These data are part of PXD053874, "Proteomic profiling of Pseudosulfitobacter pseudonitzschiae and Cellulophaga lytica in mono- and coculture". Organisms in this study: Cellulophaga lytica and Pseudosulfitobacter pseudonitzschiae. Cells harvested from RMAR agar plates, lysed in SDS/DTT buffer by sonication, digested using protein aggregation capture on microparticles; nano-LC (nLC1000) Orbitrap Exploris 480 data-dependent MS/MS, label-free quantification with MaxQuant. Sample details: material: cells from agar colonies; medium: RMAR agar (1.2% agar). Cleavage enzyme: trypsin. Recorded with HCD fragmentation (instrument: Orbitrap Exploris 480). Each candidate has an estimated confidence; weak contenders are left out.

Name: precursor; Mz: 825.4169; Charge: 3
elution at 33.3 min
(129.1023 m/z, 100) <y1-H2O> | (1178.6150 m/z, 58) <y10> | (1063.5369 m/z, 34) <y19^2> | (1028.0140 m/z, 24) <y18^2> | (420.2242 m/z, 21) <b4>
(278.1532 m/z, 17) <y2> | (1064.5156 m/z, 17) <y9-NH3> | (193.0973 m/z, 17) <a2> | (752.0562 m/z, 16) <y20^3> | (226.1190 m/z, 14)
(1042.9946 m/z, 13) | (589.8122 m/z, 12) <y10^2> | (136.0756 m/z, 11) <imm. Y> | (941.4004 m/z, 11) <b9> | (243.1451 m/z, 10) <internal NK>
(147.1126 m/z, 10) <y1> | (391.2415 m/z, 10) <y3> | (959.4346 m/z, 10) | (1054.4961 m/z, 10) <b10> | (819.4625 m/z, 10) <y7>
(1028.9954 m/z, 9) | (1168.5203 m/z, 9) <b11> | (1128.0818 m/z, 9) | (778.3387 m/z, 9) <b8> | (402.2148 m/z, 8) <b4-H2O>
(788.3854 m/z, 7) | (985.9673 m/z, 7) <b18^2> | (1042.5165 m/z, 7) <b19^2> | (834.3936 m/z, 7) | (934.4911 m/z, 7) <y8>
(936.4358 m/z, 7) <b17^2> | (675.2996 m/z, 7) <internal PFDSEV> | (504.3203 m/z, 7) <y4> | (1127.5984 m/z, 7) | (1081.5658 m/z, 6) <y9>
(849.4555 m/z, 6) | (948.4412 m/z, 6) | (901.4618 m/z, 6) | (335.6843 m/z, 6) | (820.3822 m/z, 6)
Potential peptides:
1. GYKAGADDYLNKPFDSEVLLMK, near certain
Explained intensity: 81% | Residues whose order the peaks leave open: G1-Y2, G5-D8, S16-E17